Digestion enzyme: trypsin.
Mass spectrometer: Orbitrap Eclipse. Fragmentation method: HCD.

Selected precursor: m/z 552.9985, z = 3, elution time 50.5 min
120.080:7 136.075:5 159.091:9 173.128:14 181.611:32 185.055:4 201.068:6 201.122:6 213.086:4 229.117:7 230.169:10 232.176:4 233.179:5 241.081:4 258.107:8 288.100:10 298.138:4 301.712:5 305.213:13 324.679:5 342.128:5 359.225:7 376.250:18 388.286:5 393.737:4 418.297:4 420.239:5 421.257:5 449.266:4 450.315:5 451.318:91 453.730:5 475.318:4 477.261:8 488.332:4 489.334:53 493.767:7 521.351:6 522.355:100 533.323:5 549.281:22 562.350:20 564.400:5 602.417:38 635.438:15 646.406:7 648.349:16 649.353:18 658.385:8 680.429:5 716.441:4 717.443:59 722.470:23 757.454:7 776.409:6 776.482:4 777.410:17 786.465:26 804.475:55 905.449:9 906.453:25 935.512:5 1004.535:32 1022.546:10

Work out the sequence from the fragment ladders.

Precursor m/z 552.9985 at 3+ works out to 1655.974 Da neutral mass.

y ladder, read from the C-terminal end, beginning with water plus a proton (19.018):
y1 451.318: +432.300 = K(+304.21)
y2 522.355: +71.037 = A
y3 635.438: +113.083 = L/I
y4 722.470: +87.032 = S
Final y -> MH+: 934.51 = a gap, not read here

Take a proton (1.007) as the start and read the b series from the N-terminus:
b1 376.250: +375.243 = A with the terminal +304.21
b2 489.334: +113.084 = L/I
b3 602.417: +113.083 = L/I
b4 717.443: +115.026 = D
b5 804.475: +87.032 = S
b6 935.512: +131.037 = M
b7 1022.546: +87.034 = S
Subtract the last b ion from the whole peptide (MH+, less water): 616.42 = a gap, not read here

Assigned peptide [TMTpro]-ALIDSMSLAK[TMTpro], theoretical mass 1655.978 Da. Caveat: nothing in these steps tells L from I.

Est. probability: 99%
Marked peaks:
173.128 internal SL-CO
201.122 internal SL
229.117 internal ID
305.213 cleaved tag
376.250 b1
451.318 y1
489.334 b2
522.355 y2
602.417 b3
635.438 y3
717.443 b4
722.470 y4
776.482 a5
786.465 b5-H2O
804.475 b5
935.512 b6
1004.535 b7-H2O
1022.546 b7